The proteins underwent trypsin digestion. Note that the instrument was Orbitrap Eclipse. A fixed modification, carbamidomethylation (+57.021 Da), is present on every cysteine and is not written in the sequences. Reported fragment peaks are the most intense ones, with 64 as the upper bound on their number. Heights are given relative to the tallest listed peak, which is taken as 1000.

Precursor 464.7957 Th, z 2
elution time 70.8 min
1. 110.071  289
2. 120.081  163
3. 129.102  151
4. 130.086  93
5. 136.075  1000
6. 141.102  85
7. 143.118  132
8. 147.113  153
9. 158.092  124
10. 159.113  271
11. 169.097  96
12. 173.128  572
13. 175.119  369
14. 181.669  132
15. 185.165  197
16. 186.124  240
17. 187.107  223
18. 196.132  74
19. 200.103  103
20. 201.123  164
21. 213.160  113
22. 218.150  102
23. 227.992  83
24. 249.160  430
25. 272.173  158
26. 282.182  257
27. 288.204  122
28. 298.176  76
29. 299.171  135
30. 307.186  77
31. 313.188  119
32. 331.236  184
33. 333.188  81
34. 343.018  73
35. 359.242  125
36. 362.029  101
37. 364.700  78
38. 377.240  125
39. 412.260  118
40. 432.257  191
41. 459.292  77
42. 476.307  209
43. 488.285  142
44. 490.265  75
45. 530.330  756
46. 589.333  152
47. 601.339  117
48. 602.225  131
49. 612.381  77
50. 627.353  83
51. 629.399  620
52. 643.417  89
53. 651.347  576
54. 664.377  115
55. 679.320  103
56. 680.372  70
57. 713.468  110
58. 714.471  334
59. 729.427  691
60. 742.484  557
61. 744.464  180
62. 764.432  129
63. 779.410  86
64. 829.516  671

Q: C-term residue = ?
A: Lysine, written K.

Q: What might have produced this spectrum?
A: VSLVAQLAK - 99%

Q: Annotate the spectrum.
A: {"y(1)+": 147.113, "y(2)+": 218.150, "y(3)+": 331.236, "y(4)+": 459.292, "y(5)+": 530.330, "y(6)+": 629.399, "y(7)+": 742.484, "y(8)+": 829.516, "b(2)+": 187.107, "y(1)-H2O+": 129.102, "y(1)-NH3+": 130.086, "y(2)-NH3+": 201.123, "b(2)-H2O+": 169.097, "b(3)-H2O+": 282.182, "a(2)+": 159.113, "int VAQ": 299.171, "int AQL": 313.188}